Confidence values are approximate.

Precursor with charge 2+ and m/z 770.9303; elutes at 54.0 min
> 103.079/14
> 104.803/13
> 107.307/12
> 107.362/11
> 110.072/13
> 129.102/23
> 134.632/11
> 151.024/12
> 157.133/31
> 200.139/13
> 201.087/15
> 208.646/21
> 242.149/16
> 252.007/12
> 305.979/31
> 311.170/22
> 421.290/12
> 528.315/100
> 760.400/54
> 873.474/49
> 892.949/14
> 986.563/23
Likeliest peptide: AIGAQNLLTMPGGVAK (probable)
Calculated mass: 1539.8443 Da | Error: +1.1 ppm | Cleavages seen: 5 of 15 | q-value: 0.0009 | Taxon: Homo sapiens | Order taken from the database: A1-G3, A4-N6, T9-M10, P11-K16
Assigned peaks: y1-18 = 129.102, a2 = 157.133, y2-18 = 200.139, b3 = 242.149, internal-PGGV = 311.170, y6 = 528.315, y8 = 760.400, y9 = 873.474, y10 = 986.563

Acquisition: The sample material stems from Homo sapiens. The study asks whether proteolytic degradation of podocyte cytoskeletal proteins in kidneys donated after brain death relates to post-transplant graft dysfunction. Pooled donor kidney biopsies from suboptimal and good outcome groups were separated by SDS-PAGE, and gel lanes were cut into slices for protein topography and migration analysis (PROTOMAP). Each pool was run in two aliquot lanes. Sample conditions: run type: fraction series; material: kidney cortex biopsy, pooled; fraction: gel slice 10. Digestion protease: trypsin. Acquisition was done on Q Exactive HF.